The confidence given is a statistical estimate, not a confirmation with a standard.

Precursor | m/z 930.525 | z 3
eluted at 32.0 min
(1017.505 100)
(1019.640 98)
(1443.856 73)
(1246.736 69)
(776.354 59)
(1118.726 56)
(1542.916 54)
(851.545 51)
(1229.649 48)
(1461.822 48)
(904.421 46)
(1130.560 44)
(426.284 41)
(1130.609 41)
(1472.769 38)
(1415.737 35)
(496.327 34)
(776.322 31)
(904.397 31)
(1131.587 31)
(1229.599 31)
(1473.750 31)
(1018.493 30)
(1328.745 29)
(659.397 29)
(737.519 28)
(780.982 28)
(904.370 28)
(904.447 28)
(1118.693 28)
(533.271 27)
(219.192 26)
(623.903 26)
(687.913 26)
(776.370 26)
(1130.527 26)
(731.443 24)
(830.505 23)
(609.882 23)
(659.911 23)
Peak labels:
y(4)	533.271
y(7)	776.354
y(8)	904.421
y(9)	1017.505
y(10)	1130.560
y(11)	1229.649
y(13)	1415.737
y(14)	1472.769
b(1)	737.519
b(2)	851.545
b(2)(2+)	426.284
b(4)	1019.640
b(5)	1118.726
b(7)(2+)	659.397
b(8)(2+)	687.913
b(9)(2+)	731.443
b(10)(2+)	780.982
b(11)(2+)	830.505
b(9)-18	1443.856
b(10)-18	1542.916
Sequence: [iTRAQ8plex]-K[iTRAQ8plex]NPAVQAGSVVLLQGGEETQR
Est. probability: 0.99
Mods: an iTRAQ 8-plex tag on the N-terminus and an iTRAQ 8-plex tag on K1 | Calculated mass: 2788.5657 Da | Explained intensity: 59% | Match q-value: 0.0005 | From protein: Xaa-Pro dipeptidase (PEPD, A0ABI7X4S9) | Protein positions: 88-108 | Neutral mass: 2788.553 Da | Residues whose order the peaks leave open: P3-A4, Q6-A7, G15-E17, E18-R21

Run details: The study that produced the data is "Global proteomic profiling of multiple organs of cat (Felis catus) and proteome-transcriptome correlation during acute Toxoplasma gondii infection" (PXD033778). The sample originates from Felis catus. Enzyme used for proteolysis: trypsin. Mass spectrometer used: TripleTOF 5600.